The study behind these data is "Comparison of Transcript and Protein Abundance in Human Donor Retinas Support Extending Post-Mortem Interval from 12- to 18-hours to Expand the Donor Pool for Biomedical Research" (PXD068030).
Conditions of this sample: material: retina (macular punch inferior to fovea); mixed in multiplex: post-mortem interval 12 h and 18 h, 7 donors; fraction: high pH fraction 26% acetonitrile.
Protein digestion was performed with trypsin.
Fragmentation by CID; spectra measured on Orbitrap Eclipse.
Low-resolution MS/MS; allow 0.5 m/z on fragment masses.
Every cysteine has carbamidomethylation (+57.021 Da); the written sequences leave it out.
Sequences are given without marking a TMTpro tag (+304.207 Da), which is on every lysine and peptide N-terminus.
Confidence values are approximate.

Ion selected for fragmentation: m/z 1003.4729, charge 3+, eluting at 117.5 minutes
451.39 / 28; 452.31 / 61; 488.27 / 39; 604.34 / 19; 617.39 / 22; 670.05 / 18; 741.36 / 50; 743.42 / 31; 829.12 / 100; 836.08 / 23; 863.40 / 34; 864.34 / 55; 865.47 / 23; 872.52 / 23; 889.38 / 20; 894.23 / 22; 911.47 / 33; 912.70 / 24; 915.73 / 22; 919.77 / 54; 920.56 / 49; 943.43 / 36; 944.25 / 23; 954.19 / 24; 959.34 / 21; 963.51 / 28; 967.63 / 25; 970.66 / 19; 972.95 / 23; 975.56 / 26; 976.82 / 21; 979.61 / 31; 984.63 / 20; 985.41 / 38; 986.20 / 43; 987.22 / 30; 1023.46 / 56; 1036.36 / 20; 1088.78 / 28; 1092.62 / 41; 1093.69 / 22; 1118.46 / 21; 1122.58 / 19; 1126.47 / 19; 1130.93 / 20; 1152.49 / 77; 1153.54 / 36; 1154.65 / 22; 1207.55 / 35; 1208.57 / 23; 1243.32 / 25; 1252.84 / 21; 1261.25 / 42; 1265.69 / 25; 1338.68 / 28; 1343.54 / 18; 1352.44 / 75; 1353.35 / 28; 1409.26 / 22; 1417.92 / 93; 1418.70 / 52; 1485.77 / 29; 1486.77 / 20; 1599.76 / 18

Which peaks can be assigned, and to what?
488.27 y4 | 617.39 y5 | 863.40 y7 | 1023.46 y8 | 1152.49 y9 | 1265.69 y10 | 836.08 y14^2 | 959.34 y16^2 | 452.31 b1 | 864.34 b5 | 979.61 b6 | 1092.62 b7 | 1207.55 b8 | 604.34 b8^2 | 1338.68 b9 | 1485.77 b10 | 1599.76 b11 | 829.12 b12^2 | 872.52 b13^2 | 1130.93 b17^2 | 1261.25 b19^2 | 1417.92 b22^2 | 984.63 b15-18^2 | 865.47 b5+i | 1093.69 b7+i | 1153.54 y9+i | 1208.57 b8+i | 1486.77 b10+i

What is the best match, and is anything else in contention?
FPSDLDLDMFNGSLECDMESIIR (near certain, 99%)